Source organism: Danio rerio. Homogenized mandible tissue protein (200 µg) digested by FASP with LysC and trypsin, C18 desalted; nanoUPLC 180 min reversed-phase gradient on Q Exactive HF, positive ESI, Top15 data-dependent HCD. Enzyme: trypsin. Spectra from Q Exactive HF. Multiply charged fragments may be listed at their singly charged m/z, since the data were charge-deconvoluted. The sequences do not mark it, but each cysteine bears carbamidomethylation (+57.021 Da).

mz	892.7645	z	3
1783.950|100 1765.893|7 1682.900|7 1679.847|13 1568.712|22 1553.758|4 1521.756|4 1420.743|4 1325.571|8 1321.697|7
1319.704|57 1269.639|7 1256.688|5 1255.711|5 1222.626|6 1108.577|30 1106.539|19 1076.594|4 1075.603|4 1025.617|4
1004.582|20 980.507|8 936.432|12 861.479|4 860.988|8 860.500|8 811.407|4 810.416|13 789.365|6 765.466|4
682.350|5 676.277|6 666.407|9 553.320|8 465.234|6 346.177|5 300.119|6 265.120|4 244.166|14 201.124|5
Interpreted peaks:
244.166,y2
300.119,PSD internal
676.277,y6
682.350,b6
789.365,y7
810.416,b7
936.432,y8
1106.539,y10
1108.577,b10
1568.712,y14
Best match: ERVPEAQLGQPSDYGLFLSDDDPK - good
Error: +0.1 ppm | Backbone bonds with an ion: 8 of 23 | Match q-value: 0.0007 | From protein: Talin-1 isoform X1 (tln1, A0A8M2B1K5) | Protein positions: 34-57 | Species: Danio rerio